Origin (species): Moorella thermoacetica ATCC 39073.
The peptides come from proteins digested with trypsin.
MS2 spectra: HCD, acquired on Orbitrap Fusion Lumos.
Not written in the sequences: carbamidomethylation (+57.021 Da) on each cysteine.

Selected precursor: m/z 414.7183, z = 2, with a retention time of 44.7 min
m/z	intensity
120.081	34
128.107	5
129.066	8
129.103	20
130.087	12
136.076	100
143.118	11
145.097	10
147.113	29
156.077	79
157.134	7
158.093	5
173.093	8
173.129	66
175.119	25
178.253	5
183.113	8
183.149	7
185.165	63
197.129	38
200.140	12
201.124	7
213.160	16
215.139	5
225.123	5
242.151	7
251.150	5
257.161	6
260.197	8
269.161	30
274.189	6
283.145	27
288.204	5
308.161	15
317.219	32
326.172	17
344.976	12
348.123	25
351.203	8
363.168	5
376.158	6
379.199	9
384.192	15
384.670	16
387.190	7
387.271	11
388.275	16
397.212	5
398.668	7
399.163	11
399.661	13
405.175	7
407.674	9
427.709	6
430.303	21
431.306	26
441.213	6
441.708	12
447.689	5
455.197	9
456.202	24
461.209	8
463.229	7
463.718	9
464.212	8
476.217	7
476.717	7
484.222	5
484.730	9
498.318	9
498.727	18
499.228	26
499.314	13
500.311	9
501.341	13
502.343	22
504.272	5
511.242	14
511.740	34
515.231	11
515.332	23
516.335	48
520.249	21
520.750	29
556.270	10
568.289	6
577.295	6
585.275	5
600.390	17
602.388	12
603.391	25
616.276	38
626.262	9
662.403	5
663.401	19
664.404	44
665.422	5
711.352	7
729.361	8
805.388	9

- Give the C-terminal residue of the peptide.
  It is histidine (H).

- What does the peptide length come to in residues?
  Residues: 7.

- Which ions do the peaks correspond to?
  - y1, 156.077
- y2, 269.161
- y3, 384.192
- y4, 515.231
- y5, 616.276
- y6, 729.361
- b2, 213.160
- y2-H2O, 251.150
- y6-H2O, 711.352
- a2, 185.165

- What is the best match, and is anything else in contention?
  VLTMDLH
Reliability: 99%

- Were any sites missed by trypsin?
  None.

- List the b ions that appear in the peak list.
  b2.

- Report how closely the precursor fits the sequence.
  From the calculated m/z, 414.7178, an error of +1.1 ppm follows.

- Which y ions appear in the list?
  y1, y2, y3, y4, y5 and y6.